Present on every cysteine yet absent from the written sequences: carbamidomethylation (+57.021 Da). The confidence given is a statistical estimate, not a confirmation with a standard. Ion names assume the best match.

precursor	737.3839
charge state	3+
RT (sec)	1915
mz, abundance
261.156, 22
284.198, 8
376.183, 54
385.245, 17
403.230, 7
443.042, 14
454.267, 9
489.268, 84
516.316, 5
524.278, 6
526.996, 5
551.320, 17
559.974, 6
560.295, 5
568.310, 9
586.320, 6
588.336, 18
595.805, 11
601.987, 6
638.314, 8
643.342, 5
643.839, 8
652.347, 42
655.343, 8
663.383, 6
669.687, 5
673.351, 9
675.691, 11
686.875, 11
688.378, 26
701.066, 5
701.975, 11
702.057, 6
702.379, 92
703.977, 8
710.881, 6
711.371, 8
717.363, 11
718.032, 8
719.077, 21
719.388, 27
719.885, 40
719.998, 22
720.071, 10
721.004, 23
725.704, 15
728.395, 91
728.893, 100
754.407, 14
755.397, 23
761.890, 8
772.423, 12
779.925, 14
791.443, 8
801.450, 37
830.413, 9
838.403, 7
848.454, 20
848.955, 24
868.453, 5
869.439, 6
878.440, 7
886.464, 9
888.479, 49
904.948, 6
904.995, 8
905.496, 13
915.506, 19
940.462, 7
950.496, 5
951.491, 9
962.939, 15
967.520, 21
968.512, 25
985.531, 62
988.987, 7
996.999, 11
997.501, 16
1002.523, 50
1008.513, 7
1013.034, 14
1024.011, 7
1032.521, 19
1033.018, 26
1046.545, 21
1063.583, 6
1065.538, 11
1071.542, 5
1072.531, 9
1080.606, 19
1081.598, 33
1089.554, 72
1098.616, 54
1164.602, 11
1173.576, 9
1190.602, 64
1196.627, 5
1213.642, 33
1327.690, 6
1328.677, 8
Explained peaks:
m/z 551.320: y5
m/z 688.378: y6 +H
m/z 915.506: y8 +NL
m/z 1046.545: y9 +M
m/z 686.875: y13^2
m/z 779.925: y15^2 +SV
m/z 848.454: y16^2 +H
m/z 904.995: y17^2 +L
m/z 1013.034: y19^2 +SE
m/z 675.691: y19^3
m/z 838.403: b8
m/z 1008.513: b10 +GL
m/z 1065.538: b11 +G
m/z 1164.602: b12 +V
m/z 761.890: b15^2 +MNL
m/z 830.413: b16^2 +H
m/z 940.462: b18^2 +GY
m/z 996.999: b19^2 +L
m/z 1032.521: b20^2 +A
m/z 1024.011: b20-NH3^2
m/z 848.955: y16^2 13C
m/z 905.496: y17^2 13C
m/z 997.501: b19^2 13C
m/z 1033.018: b20^2 13C
Leading candidate: ANSELHSVGLGVMNLHGYLAK, 90%
Modified residues: none
Formula: C97H156N28O29S
Monoisotopic mass: 2209.1314 Da
Intensity explained: 18%
Bond coverage: 14 of 20
Residues the ladder does not order: A1-N2, S3-E4, S7-V8, G9-L10, N14-L15, G17-Y18

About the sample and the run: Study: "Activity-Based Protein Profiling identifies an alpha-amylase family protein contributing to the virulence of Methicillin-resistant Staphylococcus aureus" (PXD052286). Origin (species): Staphylococcus aureus. Sample conditions: strain: USA300 JE2; material: cells; medium: tryptic soy agar with 100 mM MgCl2; time: 24 h growth; extract: streptavidin enrichment of probe-labelled proteins. The protease used was trypsin. MS/MS on LTQ Orbitrap, fragmentation by CID.